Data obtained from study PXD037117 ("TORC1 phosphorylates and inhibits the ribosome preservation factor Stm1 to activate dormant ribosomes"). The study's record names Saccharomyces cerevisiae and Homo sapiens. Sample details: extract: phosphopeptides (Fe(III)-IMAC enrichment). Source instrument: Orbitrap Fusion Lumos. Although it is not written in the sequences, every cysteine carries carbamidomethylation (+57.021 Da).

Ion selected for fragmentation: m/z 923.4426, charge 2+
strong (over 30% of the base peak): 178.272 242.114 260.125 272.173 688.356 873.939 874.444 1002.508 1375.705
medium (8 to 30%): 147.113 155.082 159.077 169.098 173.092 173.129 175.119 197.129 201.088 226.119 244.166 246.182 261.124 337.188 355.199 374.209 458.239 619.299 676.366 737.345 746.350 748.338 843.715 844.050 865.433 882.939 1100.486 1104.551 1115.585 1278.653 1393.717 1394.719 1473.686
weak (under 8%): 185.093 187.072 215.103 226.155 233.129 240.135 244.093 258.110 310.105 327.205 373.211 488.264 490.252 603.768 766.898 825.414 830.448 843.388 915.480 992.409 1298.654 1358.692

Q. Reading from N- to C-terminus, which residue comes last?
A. R = arginine.

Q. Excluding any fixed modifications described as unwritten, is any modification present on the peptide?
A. Yes, it carries phosphorylation on S13.

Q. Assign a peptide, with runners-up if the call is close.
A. SATLPYIKQEEFS(+79.97)PR, 0.99

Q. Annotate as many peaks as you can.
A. 155.08 (int. AT-18), 159.08 (b2), 173.09 (int. AT), 175.12 (y1), 233.13 (int. PY-28), 242.11 (b3-18), 258.11 (int. QE), 260.13 (b3), 261.12 (int. PY), 272.17 (y2), 355.20 (b4-18), 373.21 (b4), 374.21 (int. LPY), 488.26 (y4-98), 688.36 (y11-98^2), 737.35 (y11^2), 746.35 (y6-98), 1002.51 (y8-98), 1100.49 (y8), 1115.59 (y9-98), 1278.65 (y10-98), 1375.71 (y11-98), 1473.69 (y11)

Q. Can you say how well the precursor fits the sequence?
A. The expected m/z is 923.4428, making the error -0.2 ppm.